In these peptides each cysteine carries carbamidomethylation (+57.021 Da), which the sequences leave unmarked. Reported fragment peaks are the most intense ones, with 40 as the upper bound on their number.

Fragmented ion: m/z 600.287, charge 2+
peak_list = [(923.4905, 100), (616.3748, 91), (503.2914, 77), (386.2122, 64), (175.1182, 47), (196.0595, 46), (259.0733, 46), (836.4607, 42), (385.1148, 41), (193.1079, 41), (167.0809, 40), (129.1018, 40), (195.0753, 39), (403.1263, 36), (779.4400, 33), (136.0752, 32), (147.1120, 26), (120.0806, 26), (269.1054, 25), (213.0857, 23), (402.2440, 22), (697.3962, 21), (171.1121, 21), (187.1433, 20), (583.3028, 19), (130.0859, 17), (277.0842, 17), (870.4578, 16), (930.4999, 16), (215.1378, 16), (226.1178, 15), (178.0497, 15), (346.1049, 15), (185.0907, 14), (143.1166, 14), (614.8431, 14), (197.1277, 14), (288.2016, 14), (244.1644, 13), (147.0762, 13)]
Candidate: EM(ox)SGYLTNLR - 0.99
PTMs: oxidation on M2 | Elemental formula: C50H82N14O18S | Monoisotopic mass: 1198.5652 Da | Explained intensity: 52% | Bond coverage: 8 of 9 | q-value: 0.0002 | Observed mass: 1198.559 Da | Order not fixed by the main ion series: E1-M2
Fragment ions:
imm. Y 136.0752
y1 175.1182
int LT-28 187.1433
int LT-18 197.1277
b2-64 213.0857
int LT 215.1378
b2-18 259.0733
b2 277.0842
y2 288.2016
b3-18 346.1049
y3 402.2440
b4-18 403.1263
y4 503.2914
y5 616.3748
y6 779.4400
y7 836.4607
y8 923.4905

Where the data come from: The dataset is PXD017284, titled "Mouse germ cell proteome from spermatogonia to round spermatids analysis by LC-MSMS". Sample source (organism): Mus musculus. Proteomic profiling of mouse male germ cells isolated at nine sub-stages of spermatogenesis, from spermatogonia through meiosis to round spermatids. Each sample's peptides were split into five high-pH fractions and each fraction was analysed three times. Sample conditions: material: male germ cells; fraction: fraction 3. Cleaved with trypsin. Setup: Q Exactive HF, HCD.